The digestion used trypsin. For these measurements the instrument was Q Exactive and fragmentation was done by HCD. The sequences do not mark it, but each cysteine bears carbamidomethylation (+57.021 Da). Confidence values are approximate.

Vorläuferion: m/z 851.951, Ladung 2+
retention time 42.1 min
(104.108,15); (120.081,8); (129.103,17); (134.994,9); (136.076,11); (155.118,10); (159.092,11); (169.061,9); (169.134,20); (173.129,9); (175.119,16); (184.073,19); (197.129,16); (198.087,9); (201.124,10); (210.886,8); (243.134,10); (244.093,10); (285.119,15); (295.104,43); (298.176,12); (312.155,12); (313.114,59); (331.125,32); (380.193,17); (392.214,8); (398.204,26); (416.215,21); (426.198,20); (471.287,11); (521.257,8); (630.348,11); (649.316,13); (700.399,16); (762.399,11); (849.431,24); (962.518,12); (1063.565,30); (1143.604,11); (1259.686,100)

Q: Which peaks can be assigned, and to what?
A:
* 392.214 = y4
* 521.257 = y5
* 649.316 = y6
* 762.399 = y7
* 849.431 = y8
* 962.518 = y9
* 1063.565 = y10
* 1259.686 = y12
* 630.348 = y12^2
* 244.093 = b3
* 331.125 = b4
* 129.103 = y1-H2O
* 416.215 = y8-H2O^2
* 169.061 = b2-H2O
* 313.114 = b4-H2O
* 426.198 = b5-H2O
* 169.134 = int(PV-CO)
* 173.129 = int(SI-CO)
* 197.129 = int(PV)
* 201.124 = int(SI)
* 298.176 = int(SIP)

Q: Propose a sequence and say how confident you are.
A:
* EGGSIPVTLSLQESTGK, probability 99%

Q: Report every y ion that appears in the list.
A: y4, y5, y6, y7, y8, y9, y10 and y12.

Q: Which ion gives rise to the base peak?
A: The m/z 1259.686 peak is y12, meaning the last 12 residues (PVTLSLQESTGK), charge 1+.